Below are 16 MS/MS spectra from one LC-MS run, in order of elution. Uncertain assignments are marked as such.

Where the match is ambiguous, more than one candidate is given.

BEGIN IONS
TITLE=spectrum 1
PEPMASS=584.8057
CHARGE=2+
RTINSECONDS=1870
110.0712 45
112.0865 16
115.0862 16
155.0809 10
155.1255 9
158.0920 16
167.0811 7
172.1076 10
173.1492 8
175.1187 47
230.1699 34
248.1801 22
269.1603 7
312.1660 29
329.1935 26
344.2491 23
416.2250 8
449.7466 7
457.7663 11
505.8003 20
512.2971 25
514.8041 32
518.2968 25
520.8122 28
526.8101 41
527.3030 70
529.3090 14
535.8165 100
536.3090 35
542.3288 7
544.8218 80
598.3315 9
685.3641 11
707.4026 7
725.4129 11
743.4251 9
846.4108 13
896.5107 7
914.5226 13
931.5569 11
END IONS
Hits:
- [TMT6plex]-RSS[Phospho]LSPGR, probability 0.90
- [TMT6plex]-RS[Phospho]SLSPGR, probability 0.05
Modifications: a TMT 6/10/11-plex tag on the N-terminus and phosphorylation on S3
Molecular formula: C42[13C]4H83N15[15N]O17P
Error: +0.4 ppm
Protein: Probable ATP-dependent RNA helicase DDX23 (DDX23, Q9BUQ8)
Annotated peaks, taking the likeliest candidate:
* 112.0865 = immonium R-NH3
* 158.0920 = y1-NH3
* 175.1187 = y1
* 230.1699 = tag ion
* 312.1660 = y3-NH3
* 329.1935 = y3
* 416.2250 = y4
* 529.3090 = y5
* 535.8165 = precursor-H3PO4++
* 542.3288 = b3-H3PO4
* 598.3315 = y6-H3PO4
* 685.3641 = y7-H3PO4
* 896.5107 = b7-H3PO4

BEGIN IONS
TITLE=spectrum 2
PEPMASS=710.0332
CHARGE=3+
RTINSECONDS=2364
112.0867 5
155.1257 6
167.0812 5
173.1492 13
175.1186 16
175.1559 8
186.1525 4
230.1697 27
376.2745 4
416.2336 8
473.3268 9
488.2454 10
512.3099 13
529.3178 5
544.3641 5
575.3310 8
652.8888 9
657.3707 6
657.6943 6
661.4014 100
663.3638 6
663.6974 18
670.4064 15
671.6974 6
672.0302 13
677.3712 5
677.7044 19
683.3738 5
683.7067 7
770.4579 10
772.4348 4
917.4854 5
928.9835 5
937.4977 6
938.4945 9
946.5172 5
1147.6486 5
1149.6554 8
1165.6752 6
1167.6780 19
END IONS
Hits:
- [TMT6plex]-GELQESSRK[TMT6plex]S[Phospho]PSER, probability 0.55
- [TMT6plex]-GELQES[Phospho]SRK[TMT6plex]SPSER, probability 0.20
- [TMT6plex]-GELQESS[Phospho]RK[TMT6plex]SPSER, probability 0.15
Protein: Zinc finger protein 40 (HIVEP1, P15822)
Annotated peaks, taking the likeliest candidate:
* 112.0867 = immonium R-NH3
* 175.1186 = y1
* 230.1697 = tag ion
* 416.2336 = b2
* 488.2454 = y4
* 529.3178 = b3
* 657.3707 = b4
* 677.3712 = precursor-H3PO4+++

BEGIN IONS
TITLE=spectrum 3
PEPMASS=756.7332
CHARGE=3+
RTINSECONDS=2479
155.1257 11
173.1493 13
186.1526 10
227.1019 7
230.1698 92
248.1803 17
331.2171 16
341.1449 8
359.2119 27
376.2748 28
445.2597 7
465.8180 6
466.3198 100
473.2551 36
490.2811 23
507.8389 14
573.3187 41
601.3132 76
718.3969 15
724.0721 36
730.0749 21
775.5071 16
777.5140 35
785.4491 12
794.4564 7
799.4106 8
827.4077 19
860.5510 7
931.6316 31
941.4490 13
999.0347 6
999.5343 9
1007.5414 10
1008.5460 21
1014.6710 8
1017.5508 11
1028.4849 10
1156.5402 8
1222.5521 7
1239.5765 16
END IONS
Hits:
- [TMT6plex]-ENQPENSQT[Phospho]PTK[TMT6plex]K[TMT6plex], probability 0.99
Modifications: a TMT 6/10/11-plex tag on the N-terminus, phosphorylation on T9, a TMT 6/10/11-plex tag on K12 and a TMT 6/10/11-plex tag on K13
Molecular formula: C85[13C]12H162N22[15N]3O34P
Error: +0.5 ppm
Protein: Cell division cycle protein 20 homolog (CDC20, Q12834)
Annotated peaks:
* 227.1019 = internal PE
* 230.1698 = tag ion
* 331.2171 = a1
* 341.1449 = internal PEN
* 359.2119 = b1
* 376.2748 = y1
* 445.2597 = a2
* 466.3198 = y4++
* 473.2551 = b2
* 507.8389 = y5-H3PO4++
* 573.3187 = a3
* 601.3132 = b3
* 724.0721 = precursor-H3PO4+++
* 785.4491 = y10-H3PO4++
* 799.4106 = a5
* 827.4077 = b5
* 931.6316 = y4
* 941.4490 = b6
* 1014.6710 = y5-H3PO4
* 1028.4849 = b7
* 1156.5402 = b8
* 1239.5765 = b9-H3PO4

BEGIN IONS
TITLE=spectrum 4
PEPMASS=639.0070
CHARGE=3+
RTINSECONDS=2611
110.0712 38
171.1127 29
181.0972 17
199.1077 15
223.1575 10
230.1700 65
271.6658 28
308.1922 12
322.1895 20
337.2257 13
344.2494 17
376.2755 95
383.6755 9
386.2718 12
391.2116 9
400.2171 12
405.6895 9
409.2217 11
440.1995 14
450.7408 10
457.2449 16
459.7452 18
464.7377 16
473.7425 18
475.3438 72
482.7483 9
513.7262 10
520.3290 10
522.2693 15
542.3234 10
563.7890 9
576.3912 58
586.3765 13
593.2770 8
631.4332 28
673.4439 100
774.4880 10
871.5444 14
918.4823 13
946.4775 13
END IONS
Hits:
- [TMT6plex]-RSS[Phospho]TSSEPTPTVK[TMT6plex], probability 0.60
- [TMT6plex]-RS[Phospho]STSSEPTPTVK[TMT6plex], probability 0.25
Protein: Cytospin-A (SPECC1L, Q69YQ0)
Annotated peaks, taking the likeliest candidate:
* 171.1127 = internal PT-CO
* 181.0972 = internal PT-H2O
* 199.1077 = internal PT
* 230.1700 = tag ion
* 271.6658 = b3-H3PO4++
* 322.1895 = b4-H3PO4++
* 337.2257 = y4++
* 376.2755 = y1
* 386.2718 = b1
* 405.6895 = b5-H2O++
* 409.2217 = b6-H3PO4++
* 473.7425 = b7-H3PO4++
* 475.3438 = y2
* 513.7262 = b7-H2O++
* 522.2693 = b8-H3PO4++
* 542.3234 = b3-H3PO4
* 576.3912 = y3
* 673.4439 = y4
* 774.4880 = y5
* 871.5444 = y6
* 946.4775 = b7-H3PO4

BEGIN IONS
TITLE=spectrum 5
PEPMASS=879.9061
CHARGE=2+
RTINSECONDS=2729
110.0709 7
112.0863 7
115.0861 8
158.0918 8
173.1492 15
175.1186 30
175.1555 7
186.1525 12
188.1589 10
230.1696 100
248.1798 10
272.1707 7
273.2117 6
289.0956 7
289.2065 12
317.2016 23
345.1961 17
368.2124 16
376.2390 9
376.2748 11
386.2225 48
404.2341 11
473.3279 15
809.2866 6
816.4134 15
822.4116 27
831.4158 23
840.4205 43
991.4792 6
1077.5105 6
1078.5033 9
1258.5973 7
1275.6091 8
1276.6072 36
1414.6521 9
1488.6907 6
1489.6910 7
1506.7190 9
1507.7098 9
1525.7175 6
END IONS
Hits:
- [TMT6plex]-SS[Phospho]PTSASAC[Carbamidomethyl]GAQGLR, probability 0.80
- [TMT6plex]-SSPT[Phospho]SASAC[Carbamidomethyl]GAQGLR, probability 0.10
Protein: Neuron navigator 3 (NAV3, Q8IVL0)
Annotated peaks, taking the likeliest candidate:
* 112.0863 = immonium R-NH3
* 158.0918 = y1-NH3
* 175.1186 = y1
* 230.1696 = tag ion
* 289.0956 = internal AC[Carbamidomethyl]G
* 289.2065 = a1
* 317.2016 = b1
* 386.2225 = b2-H3PO4
* 1077.5105 = y11
* 1258.5973 = y13-NH3
* 1275.6091 = y13

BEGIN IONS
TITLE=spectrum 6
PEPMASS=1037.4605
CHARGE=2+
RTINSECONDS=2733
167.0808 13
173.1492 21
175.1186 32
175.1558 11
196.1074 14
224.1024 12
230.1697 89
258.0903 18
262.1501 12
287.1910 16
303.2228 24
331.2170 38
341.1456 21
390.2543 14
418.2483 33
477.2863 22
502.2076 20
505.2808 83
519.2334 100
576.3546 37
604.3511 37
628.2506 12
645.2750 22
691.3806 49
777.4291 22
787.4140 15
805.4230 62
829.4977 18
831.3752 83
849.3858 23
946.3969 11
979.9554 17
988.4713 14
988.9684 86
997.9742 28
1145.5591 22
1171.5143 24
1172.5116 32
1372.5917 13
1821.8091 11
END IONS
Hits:
- [TMT6plex]-TSSVSNPQDSVGS[Phospho]PC[Carbamidomethyl]SR, probability 0.98
Modifications: a TMT 6/10/11-plex tag on the N-terminus, phosphorylation on S13 and carbamidomethylation on C15
Molecular formula: C76[13C]4H134N24[15N]O35PS
Error: +1.3 ppm
Protein: Paxillin (PXN, P49023)
Annotated peaks:
* 175.1186 = y1
* 230.1697 = tag ion
* 258.0903 = internal PC[Carbamidomethyl]
* 262.1501 = y2
* 303.2228 = a1
* 331.2170 = b1
* 341.1456 = internal PQD
* 390.2543 = a2
* 418.2483 = b2
* 477.2863 = a3
* 502.2076 = y4-NH3
* 505.2808 = b3
* 519.2334 = y4
* 576.3546 = a4
* 604.3511 = b4
* 645.2750 = y6-H3PO4
* 691.3806 = b5
* 777.4291 = a6
* 787.4140 = b6-H2O
* 805.4230 = b6
* 831.3752 = y8-H3PO4
* 946.3969 = y9-H3PO4
* 988.4713 = precursor-H3PO4++
* 1145.5591 = b9
* 1171.5143 = y11-H3PO4
* 1172.5116 = y11-H3PO4 isotope
* 1372.5917 = y13-H3PO4

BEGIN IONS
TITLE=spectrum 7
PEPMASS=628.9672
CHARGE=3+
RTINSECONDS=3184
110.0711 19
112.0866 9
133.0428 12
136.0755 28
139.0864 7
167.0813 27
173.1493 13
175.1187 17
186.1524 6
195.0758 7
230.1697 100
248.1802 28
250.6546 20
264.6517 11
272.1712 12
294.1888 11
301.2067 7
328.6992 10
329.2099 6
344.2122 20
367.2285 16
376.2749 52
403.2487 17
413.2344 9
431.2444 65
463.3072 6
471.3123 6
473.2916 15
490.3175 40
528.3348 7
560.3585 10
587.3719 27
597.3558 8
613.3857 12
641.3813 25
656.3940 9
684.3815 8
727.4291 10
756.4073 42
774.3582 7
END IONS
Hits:
- [TMT6plex]-NSPLDC[Carbamidomethyl]GSAS[Phospho]PNK[TMT6plex], probability 0.98
Modifications: a TMT 6/10/11-plex tag on the N-terminus, carbamidomethylation on C6, phosphorylation on S10 and a TMT 6/10/11-plex tag on K13
Molecular formula: C69[13C]8H128N19[15N]2O29PS
Error: -3.0 ppm
Protein: Ankyrin repeat domain-containing protein 17 (ANKRD17, O75179)
Annotated peaks:
* 133.0428 = immonium C(cam)
* 230.1697 = tag ion
* 294.1888 = y3++
* 328.6992 = y4-H3PO4++
* 344.2122 = b1
* 376.2749 = y1
* 403.2487 = a2
* 413.2344 = b2-H2O
* 431.2444 = b2
* 473.2916 = y2-NH3
* 490.3175 = y2
* 587.3719 = y3
* 613.3857 = a4
* 641.3813 = b4
* 656.3940 = y4-H3PO4
* 727.4291 = y5-H3PO4
* 756.4073 = b5

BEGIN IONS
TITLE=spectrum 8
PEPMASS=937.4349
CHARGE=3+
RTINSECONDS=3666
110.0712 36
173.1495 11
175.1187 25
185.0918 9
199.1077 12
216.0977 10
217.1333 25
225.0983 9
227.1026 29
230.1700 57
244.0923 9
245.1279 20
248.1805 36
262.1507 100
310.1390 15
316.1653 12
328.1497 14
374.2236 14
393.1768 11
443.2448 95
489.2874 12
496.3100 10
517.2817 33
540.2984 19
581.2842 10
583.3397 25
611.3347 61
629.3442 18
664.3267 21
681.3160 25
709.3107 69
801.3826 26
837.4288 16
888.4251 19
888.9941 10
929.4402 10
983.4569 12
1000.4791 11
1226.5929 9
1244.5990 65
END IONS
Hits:
- [TMT6plex]-SGS[Phospho]PAPETTNESVPFAQHSSLDSR, probability 0.98
Modifications: a TMT 6/10/11-plex tag on the N-terminus and phosphorylation on S3
Molecular formula: C112[13C]4H182N32[15N]O46P
Error: +2.5 ppm
Protein: Histone-lysine N-methyltransferase SETD1A (SETD1A, O15047)
Annotated peaks:
* 110.0712 = immonium H
* 175.1187 = y1
* 199.1077 = internal PE-CO
* 216.0977 = internal TN
* 217.1333 = internal PF-CO
* 225.0983 = internal HS
* 227.1026 = internal PE
* 230.1700 = tag ion
* 244.0923 = internal NE
* 245.1279 = internal PF
* 262.1507 = y2
* 310.1390 = internal PET-H2O
* 316.1653 = internal PFA
* 328.1497 = internal PET
* 374.2236 = b2
* 443.2448 = b3-H3PO4
* 540.2984 = b4-H3PO4
* 581.2842 = internal PFAQH
* 611.3347 = b5-H3PO4
* 664.3267 = y6
* 681.3160 = a5
* 709.3107 = b5
* 801.3826 = y7
* 837.4288 = b7-H3PO4
* 929.4402 = y8
* 983.4569 = y9-NH3
* 1000.4791 = y9
* 1226.5929 = y11-H2O
* 1244.5990 = y11

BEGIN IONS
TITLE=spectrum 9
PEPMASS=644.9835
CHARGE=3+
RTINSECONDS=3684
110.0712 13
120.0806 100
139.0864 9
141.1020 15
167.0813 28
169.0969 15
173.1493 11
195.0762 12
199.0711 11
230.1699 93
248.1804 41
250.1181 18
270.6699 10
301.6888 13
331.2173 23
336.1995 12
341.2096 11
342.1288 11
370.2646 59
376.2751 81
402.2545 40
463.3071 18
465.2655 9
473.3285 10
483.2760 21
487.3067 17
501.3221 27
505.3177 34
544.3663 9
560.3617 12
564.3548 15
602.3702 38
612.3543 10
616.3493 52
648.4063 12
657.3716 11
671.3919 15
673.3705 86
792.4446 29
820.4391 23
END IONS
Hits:
- [TMT6plex]-TAVDGFQSES[Phospho]PEK[TMT6plex], probability 0.98
Modifications: a TMT 6/10/11-plex tag on the N-terminus, phosphorylation on S10 and a TMT 6/10/11-plex tag on K13
Molecular formula: C75[13C]8H132N17[15N]2O31P
Error: +0.2 ppm
Protein: Chromodomain Y-like protein (CDYL, Q9Y232)
Annotated peaks:
* 120.0806 = immonium F
* 230.1699 = tag ion
* 301.6888 = y3++
* 331.2173 = b1
* 336.1995 = y4-H3PO4++
* 376.2751 = y1
* 402.2545 = b2
* 473.3285 = a3
* 487.3067 = y2-H2O
* 501.3221 = b3
* 505.3177 = y2
* 602.3702 = y3
* 616.3493 = b4
* 671.3919 = y4-H3PO4
* 673.3705 = b5
* 792.4446 = a6
* 820.4391 = b6

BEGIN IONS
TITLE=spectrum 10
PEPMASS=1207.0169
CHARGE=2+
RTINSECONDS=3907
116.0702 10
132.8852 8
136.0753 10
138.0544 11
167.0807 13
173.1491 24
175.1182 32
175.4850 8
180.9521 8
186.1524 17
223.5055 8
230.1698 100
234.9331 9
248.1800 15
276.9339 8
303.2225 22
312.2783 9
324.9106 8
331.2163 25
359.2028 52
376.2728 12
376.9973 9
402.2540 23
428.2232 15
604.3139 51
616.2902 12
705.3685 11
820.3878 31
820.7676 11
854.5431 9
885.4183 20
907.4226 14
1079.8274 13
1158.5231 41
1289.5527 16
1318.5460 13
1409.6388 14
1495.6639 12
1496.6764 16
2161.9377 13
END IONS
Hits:
- [TMT6plex]-TASDTDSSYC[Carbamidomethyl]IPTAGMS[Phospho]PSR, probability 0.99
Modifications: a TMT 6/10/11-plex tag on the N-terminus, carbamidomethylation on C10 and phosphorylation on S17
Molecular formula: C92[13C]4H155N25[15N]O40PS2
Error: +0.6 ppm
Protein: GRB2-associated-binding protein 1 (GAB1, Q13480)
Annotated peaks:
* 136.0753 = immonium Y
* 175.1182 = y1
* 230.1698 = tag ion
* 303.2225 = a1
* 331.2163 = b1
* 359.2028 = y3
* 402.2540 = b2
* 428.2232 = y4-H3PO4
* 604.3139 = b4
* 616.2902 = y6-H3PO4
* 705.3685 = b5
* 820.3878 = b6
* 885.4183 = y9-H3PO4
* 907.4226 = b7
* 1158.5231 = y11-H3PO4
* 1495.6639 = y14-H3PO4
* 1496.6764 = y14-H3PO4 isotope

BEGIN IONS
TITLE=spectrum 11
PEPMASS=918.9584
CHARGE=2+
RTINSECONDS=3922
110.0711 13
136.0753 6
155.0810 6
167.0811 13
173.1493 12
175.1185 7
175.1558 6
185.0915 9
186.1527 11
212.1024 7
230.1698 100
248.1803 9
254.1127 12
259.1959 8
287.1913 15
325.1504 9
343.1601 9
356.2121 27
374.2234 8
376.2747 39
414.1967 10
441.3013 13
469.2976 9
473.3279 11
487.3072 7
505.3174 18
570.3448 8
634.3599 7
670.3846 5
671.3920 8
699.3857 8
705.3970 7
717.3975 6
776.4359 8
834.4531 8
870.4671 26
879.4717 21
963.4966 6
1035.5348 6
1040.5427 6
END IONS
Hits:
- [TMT6plex]-GSIT[Phospho]EYTAAEEK[TMT6plex], probability 0.60
- [TMT6plex]-GS[Phospho]ITEYTAAEEK[TMT6plex], probability 0.25
- [TMT6plex]-GSITEYT[Phospho]AAEEK[TMT6plex], probability 0.10
Protein: BCL2/adenovirus E1B 19 kDa protein-interacting protein 2 (BNIP2, Q12982)
Annotated peaks, taking the likeliest candidate:
* 136.0753 = immonium Y
* 230.1698 = tag ion
* 259.1959 = a1
* 287.1913 = b1
* 356.2121 = b2-H2O
* 374.2234 = b2
* 376.2747 = y1
* 469.2976 = b3-H2O
* 487.3072 = b3
* 505.3174 = y2
* 570.3448 = b4-H3PO4
* 634.3599 = y3
* 699.3857 = b5-H3PO4
* 705.3970 = y4
* 776.4359 = y5
* 963.4966 = b7-H3PO4
* 1040.5427 = y7

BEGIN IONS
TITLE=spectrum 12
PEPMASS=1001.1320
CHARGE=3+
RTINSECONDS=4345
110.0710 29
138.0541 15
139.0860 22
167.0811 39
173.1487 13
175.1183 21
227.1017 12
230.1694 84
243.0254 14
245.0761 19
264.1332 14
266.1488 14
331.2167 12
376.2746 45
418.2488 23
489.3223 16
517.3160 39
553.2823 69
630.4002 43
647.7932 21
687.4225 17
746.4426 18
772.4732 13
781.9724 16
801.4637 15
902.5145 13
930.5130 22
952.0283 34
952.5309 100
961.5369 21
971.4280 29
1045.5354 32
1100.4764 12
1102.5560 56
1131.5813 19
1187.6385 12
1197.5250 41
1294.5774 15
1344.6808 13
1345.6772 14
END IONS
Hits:
- [TMT6plex]-TSVLGGGEDGIEPVS[Phospho]PPEGMTEPGHSR, probability 0.99
Modifications: a TMT 6/10/11-plex tag on the N-terminus and phosphorylation on S15
Molecular formula: C120[13C]4H199N33[15N]O48PS
Error: +0.1 ppm
Protein: Nuclear receptor corepressor 2 (NCOR2, Q9Y618)
Annotated peaks:
* 110.0710 = immonium H
* 175.1183 = y1
* 227.1017 = internal EP
* 230.1694 = tag ion
* 245.0761 = internal ED
* 331.2167 = b1
* 418.2488 = b2
* 489.3223 = a3
* 517.3160 = b3
* 553.2823 = y5
* 630.4002 = b4
* 647.7932 = y12++
* 687.4225 = b5
* 801.4637 = b7
* 902.5145 = a8
* 930.5130 = b8
* 971.4280 = y9
* 1045.5354 = b9
* 1100.4764 = y10
* 1102.5560 = b10
* 1197.5250 = y11
* 1294.5774 = y12
* 1344.6808 = b12
* 1345.6772 = b12 isotope

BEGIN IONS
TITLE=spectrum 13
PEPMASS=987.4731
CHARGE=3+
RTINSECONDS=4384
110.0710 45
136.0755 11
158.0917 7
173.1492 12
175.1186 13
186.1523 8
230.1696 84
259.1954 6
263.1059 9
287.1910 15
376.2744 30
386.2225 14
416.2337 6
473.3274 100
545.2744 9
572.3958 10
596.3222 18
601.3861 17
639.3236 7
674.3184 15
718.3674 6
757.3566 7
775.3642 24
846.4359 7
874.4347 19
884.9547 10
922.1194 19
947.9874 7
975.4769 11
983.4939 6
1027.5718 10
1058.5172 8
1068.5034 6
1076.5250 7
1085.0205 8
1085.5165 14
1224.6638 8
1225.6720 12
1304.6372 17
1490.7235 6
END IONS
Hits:
- [TMT6plex]-GEEETVTTLDYSHC[Carbamidomethyl]S[Phospho]LEQVPK[TMT6plex], probability 0.60
- [TMT6plex]-GEEETVTTLDYS[Phospho]HC[Carbamidomethyl]SLEQVPK[TMT6plex], probability 0.20
- [TMT6plex]-GEEETVTTLDY[Phospho]SHC[Carbamidomethyl]SLEQVPK[TMT6plex], probability 0.15
Protein: Erbin (ERBIN, Q96RT1)
Annotated peaks, taking the likeliest candidate:
* 110.0710 = immonium H
* 136.0755 = immonium Y
* 230.1696 = tag ion
* 259.1954 = a1
* 287.1910 = b1
* 376.2744 = y1
* 416.2337 = b2
* 473.3274 = y2
* 545.2744 = b3
* 572.3958 = y3
* 674.3184 = b4
* 757.3566 = b5-H2O
* 775.3642 = b5
* 846.4359 = a6
* 874.4347 = b6
* 975.4769 = b7
* 1058.5172 = b8-H2O
* 1076.5250 = b8
* 1304.6372 = b10

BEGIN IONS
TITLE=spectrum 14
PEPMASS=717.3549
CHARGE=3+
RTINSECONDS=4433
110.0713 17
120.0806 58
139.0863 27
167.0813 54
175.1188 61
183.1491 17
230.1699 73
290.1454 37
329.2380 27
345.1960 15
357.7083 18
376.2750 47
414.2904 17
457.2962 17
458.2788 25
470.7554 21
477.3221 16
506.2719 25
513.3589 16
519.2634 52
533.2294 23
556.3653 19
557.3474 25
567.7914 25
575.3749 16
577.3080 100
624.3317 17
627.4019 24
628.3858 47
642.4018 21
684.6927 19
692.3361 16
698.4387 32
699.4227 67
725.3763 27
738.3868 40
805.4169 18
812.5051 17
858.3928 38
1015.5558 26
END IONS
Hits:
- [TMT6plex]-DRPGSPES[Phospho]PLLDAPFSR, probability 0.95
- [TMT6plex]-DRPGS[Phospho]PESPLLDAPFSR, probability 0.05
Modifications: a TMT 6/10/11-plex tag on the N-terminus and phosphorylation on S8
Molecular formula: C88[13C]4H146N24[15N]O32P
Error: +1.0 ppm
Protein: Protein Shroom3 (SHROOM3, Q8TF72)
Annotated peaks, taking the likeliest candidate:
* 120.0806 = immonium F
* 175.1188 = y1
* 230.1699 = tag ion
* 345.1960 = b1
* 506.2719 = y4
* 519.2634 = b8-H3PO4++
* 567.7914 = b9-H3PO4++
* 577.3080 = y5
* 624.3317 = b10-H3PO4++
* 684.6927 = precursor-H3PO4+++
* 692.3361 = y6
* 725.3763 = b5-NH3
* 738.3868 = b12-H3PO4++
* 805.4169 = y7
* 1015.5558 = y9

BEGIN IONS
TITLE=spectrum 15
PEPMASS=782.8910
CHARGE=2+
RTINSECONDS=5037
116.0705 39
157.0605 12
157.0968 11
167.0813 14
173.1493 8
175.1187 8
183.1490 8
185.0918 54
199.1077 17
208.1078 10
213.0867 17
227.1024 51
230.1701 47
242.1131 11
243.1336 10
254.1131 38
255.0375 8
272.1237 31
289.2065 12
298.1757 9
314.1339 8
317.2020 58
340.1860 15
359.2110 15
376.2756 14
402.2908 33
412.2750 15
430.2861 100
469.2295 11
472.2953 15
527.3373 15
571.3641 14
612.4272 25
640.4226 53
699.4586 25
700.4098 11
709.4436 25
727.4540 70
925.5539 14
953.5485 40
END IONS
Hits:
- [TMT6plex]-SLPLSPELESS[Phospho]P, probability 0.85
- [TMT6plex]-SLPLSPELES[Phospho]SP, probability 0.10
Modifications: a TMT 6/10/11-plex tag on the N-terminus and phosphorylation on S11
Molecular formula: C63[13C]4H111N13[15N]O26P
Error: +2.4 ppm
Protein: Serine/threonine-protein kinase MRCK gamma (CDC42BPG, Q6DT37)
Annotated peaks, taking the likeliest candidate:
* 116.0705 = y1
* 185.0918 = y2-H3PO4
* 199.1077 = internal PE-CO
* 227.1024 = internal PE
* 230.1701 = tag ion
* 243.1336 = internal EL
* 255.0375 = internal SS[Phospho]
* 272.1237 = y3-H3PO4
* 289.2065 = a1
* 298.1757 = internal PLS
* 314.1339 = internal SPE
* 317.2020 = b1
* 340.1860 = internal PEL
* 402.2908 = a2
* 412.2750 = b2-H2O
* 430.2861 = b2
* 469.2295 = internal PELE
* 527.3373 = b3
* 612.4272 = a4
* 640.4226 = b4
* 699.4586 = a5
* 709.4436 = b5-H2O
* 727.4540 = b5
* 925.5539 = a7
* 953.5485 = b7

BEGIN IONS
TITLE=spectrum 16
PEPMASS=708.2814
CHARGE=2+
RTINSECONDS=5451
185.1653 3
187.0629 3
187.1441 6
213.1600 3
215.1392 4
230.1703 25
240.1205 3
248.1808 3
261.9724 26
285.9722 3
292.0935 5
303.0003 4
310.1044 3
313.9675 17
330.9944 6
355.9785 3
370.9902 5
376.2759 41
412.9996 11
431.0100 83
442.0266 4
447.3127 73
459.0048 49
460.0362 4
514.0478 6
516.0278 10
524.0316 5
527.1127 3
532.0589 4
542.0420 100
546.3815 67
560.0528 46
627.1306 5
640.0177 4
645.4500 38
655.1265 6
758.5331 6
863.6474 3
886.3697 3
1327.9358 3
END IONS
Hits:
- [Acetyl]-MES[Phospho]GAY[Phospho]GAAK[TMT6plex], probability 0.90
Modifications: acetylation on the N-terminus, phosphorylation on S3, phosphorylation on Y6 and a TMT 6/10/11-plex tag on K10
Molecular formula: C51[13C]4H89N12[15N]O24P2S
Error: +2.7 ppm
Protein: Synaptogyrin-2 (SYNGR2, O43760)
Annotated peaks:
* 230.1703 = tag ion
* 376.2759 = y1
* 447.3127 = y2
* 527.1127 = b4

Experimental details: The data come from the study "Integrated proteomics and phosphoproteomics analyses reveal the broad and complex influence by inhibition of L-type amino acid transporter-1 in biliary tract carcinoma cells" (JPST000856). Sampled organism(s): Homo sapiens. Recorded for this sample: strain: HuCCT1; material: biliary tract cancer cells; extract: IMAC phosphopeptide enrichment. The proteins underwent trypsin digestion. Acquisition was done on Q Exactive.